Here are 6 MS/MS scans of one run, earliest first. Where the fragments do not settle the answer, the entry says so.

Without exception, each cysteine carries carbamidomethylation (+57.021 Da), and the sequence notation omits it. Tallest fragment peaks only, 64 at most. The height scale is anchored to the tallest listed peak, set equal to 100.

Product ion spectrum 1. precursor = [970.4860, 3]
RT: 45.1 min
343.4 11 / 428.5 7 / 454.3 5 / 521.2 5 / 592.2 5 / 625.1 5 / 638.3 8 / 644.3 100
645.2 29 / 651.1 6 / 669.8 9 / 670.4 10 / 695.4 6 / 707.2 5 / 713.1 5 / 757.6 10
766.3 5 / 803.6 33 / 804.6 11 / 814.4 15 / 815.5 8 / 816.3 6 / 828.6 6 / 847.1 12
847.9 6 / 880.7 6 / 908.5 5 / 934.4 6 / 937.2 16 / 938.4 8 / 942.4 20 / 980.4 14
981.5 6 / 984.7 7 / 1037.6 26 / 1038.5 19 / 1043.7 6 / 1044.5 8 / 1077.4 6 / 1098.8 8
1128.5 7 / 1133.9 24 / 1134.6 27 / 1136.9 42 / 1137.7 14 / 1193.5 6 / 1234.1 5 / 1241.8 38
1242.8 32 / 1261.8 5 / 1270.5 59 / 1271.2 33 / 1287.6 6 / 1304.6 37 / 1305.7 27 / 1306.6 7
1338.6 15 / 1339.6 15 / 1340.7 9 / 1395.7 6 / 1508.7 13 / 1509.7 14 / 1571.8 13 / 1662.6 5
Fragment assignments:
y6	644.3
y26++	1270.5
y23++	1136.9
y25++	1241.8
b14	1304.6
y16++	803.6
y6 13C	645.2
b12	1134.6
b14 13C	1305.7
b11	1037.6
b24++	1133.9
y9	942.4
b11 13C	1038.5
y19++	937.2
b28++	1339.6
y8	814.4
y13	1338.6
b10	980.4
y15 13C	1509.7
y15	1508.7
b17	1571.8
y26+++	847.1
y7 or b16++	757.6
y13++	669.8
b7	638.3
y8 13C	815.5
b21++	984.7
y11	1128.5
b14-NH3	1287.6
y24++	1193.5
b10 13C	981.5
y21++	1043.7
y14	1395.7
b8	695.4
Assignment: VGDVGPLGERGPP[+15.9949]GPP[+15.9949]GPP[+15.9949]GEQGLP[+15.9949]GIEGR 65% / VGDVGPLGERGPP[+15.9949]GPP[+15.9949]GP[+15.9949]PGEQGLP[+15.9949]GIEGR 5% / none of these 30%
The site of the modification is ambiguous.

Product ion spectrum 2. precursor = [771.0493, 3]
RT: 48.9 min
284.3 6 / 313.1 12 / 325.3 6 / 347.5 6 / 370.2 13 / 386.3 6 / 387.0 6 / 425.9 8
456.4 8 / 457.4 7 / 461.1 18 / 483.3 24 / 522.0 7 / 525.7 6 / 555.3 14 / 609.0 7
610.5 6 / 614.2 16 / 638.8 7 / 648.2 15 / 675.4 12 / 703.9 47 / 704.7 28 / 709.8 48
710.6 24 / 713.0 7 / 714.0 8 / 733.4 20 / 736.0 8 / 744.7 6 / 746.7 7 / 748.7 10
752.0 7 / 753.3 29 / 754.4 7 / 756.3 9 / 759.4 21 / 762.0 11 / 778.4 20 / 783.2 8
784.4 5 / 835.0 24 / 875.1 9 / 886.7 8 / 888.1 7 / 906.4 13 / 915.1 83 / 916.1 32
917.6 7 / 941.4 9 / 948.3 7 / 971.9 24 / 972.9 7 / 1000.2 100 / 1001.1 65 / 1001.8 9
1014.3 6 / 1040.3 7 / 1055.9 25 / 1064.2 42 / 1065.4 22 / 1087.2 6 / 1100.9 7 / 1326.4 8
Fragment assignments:
y17++	1000.2
y15++	915.1
y18+++	709.8
y18++	1064.2
y16++	971.9
b5	483.3
y14++	835.0
y13++	778.4
y19+++	733.4
y10++	614.2
y16+++ or y11-H2O++	648.2
b4	370.2
b3	313.1
y5-NH3	675.4
b7	756.3
b16++	875.1
y12++	714.0
y15+++	610.5
Assignment: LAQGICLELSEASSCEEFK[+6.0201]K[+6.0201] 90%

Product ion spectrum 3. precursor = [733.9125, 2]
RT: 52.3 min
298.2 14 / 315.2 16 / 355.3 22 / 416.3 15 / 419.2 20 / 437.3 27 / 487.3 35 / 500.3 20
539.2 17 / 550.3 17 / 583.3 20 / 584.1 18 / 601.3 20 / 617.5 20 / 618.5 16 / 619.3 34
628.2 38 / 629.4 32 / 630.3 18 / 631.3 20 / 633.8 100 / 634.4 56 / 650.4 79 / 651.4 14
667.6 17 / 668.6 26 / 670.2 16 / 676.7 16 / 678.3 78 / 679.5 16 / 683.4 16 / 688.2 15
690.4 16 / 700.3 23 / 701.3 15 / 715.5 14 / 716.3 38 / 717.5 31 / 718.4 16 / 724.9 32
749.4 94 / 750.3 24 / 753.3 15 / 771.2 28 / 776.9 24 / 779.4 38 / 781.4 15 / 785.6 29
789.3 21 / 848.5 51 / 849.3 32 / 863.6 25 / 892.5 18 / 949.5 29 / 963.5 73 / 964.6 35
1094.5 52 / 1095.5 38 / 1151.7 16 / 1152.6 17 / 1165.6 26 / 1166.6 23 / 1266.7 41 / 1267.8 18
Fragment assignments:
y7	678.3
y8	779.4
precursor-H2O++	724.9
y10	949.5
y4	437.3
b8	789.3
b5-H2O	500.3
y4-H2O	419.2
y9	892.5
y5	550.3
y12	1151.7
b7-H2O	670.2
b7	688.2
b3-H2O	298.2
Assignment: DTVTTGLTGALNVAK[+6.0201] 50% / DTVTTGLTGAINVAK[+6.0201] 50%
I/L variants: identical fragment masses.

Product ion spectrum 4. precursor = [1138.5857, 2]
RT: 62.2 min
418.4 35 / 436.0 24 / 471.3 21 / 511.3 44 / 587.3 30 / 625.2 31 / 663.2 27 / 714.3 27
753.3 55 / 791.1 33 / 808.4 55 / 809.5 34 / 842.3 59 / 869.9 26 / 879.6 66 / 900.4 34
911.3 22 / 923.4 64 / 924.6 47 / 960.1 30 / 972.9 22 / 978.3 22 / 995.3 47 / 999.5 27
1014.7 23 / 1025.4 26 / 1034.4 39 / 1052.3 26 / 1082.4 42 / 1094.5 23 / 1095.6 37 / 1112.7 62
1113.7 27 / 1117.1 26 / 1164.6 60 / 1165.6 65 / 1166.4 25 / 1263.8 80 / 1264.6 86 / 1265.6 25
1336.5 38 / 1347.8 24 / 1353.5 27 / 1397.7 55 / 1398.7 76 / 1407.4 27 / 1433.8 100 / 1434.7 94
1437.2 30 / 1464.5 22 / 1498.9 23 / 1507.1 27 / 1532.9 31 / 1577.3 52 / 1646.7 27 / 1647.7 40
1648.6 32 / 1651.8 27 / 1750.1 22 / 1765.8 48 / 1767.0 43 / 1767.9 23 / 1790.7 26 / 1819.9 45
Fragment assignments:
y13	1433.8
y13 13C	1434.7
y11	1263.8
y8	923.4
b12	1112.7
y10	1164.6
y6	753.3
b18	1765.8
y4	511.3
b18 13C	1767.0
b10	900.4
y14	1532.9
y5	625.2
b12 13C	1113.7
b17	1651.8
y16	1646.7
b14	1353.5
b12-H2O	1094.5
Assignment: TNELGDGGVGLVLQGLQNPTCK[+6.0201] 90%

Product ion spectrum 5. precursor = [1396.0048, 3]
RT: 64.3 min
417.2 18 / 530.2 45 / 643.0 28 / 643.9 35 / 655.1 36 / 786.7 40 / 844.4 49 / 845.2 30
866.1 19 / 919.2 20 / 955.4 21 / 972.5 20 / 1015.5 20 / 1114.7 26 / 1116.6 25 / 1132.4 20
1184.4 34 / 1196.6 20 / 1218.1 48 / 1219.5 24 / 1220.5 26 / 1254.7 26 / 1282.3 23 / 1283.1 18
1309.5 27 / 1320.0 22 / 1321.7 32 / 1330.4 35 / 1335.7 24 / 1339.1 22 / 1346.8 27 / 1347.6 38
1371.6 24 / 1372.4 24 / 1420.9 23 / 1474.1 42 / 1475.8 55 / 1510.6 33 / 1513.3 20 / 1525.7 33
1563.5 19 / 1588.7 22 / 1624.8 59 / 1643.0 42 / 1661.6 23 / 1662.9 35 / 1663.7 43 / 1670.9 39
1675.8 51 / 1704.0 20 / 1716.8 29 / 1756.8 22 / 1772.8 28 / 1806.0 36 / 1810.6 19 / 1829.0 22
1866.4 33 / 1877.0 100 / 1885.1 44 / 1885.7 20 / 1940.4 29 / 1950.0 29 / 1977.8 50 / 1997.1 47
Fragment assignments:
y28++	1624.8
y29++	1675.8
b34-H2O++	1997.1
y4	530.2
b32++	1885.1
y11	1347.6
b28-H2O++	1662.9
y26++	1510.6
b12	1525.7
b33-H2O++	1940.4
y9-H2O	1114.7
y10	1219.5
y13	1588.7
y33+++	1320.0
y30++	1756.8
y8-NH3	955.4
y8	972.5
y9	1132.4
b7-H2O	919.2
y3	417.2
Assignment: EVEEWYTTQTEELNKQVVSSSEQLQSCQ[+0.9840]AEIIELR isolated at M+1 85% / none of these 15%

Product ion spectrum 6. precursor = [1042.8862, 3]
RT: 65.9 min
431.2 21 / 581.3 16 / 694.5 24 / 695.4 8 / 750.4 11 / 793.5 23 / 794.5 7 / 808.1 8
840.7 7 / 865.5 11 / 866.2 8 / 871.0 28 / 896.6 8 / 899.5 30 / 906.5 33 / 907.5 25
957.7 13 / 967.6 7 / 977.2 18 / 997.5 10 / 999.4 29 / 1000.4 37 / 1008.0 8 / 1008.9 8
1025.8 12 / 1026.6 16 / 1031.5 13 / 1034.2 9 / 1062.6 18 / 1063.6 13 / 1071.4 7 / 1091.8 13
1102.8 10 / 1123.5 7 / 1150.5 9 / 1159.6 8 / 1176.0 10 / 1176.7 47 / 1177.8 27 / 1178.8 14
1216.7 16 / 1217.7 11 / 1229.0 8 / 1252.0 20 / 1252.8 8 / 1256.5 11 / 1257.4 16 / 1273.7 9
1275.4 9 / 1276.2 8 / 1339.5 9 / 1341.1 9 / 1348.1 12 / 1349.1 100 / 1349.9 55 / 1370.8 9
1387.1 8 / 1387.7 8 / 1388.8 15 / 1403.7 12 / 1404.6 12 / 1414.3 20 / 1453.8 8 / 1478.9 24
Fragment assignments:
y26++	1349.1
y11	1176.7
y8	906.5
y26+++	899.5
y16++	871.0
y6	694.5
b29-H2O++	1478.9
y7	793.5
b4	431.2
y10	1062.6
y5	581.3
y10 13C	1063.6
y13	1403.7
y13 13C	1404.6
b13-H2O or y24++	1256.5
b25++	1273.7
b14	1387.7
y6 13C	695.4
y11-NH3	1159.6
Assignment: ATEEPSGTGSDELIK[+6.0201]SDQVNGVLVLSLLDK[+6.0201] 90%

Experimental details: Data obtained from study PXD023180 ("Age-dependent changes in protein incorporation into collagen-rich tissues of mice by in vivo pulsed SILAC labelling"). The sample was sourced from Mus musculus. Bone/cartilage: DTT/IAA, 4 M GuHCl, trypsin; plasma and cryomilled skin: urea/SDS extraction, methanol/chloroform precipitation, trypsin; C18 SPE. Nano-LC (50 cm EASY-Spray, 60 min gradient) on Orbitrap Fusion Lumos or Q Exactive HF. Sample details: treatment: pulsed SILAC heavy lysine diet. Digestion: trypsin. Fragmentation type: CID. Fragments were measured at unit resolution, so match them within 0.5 m/z.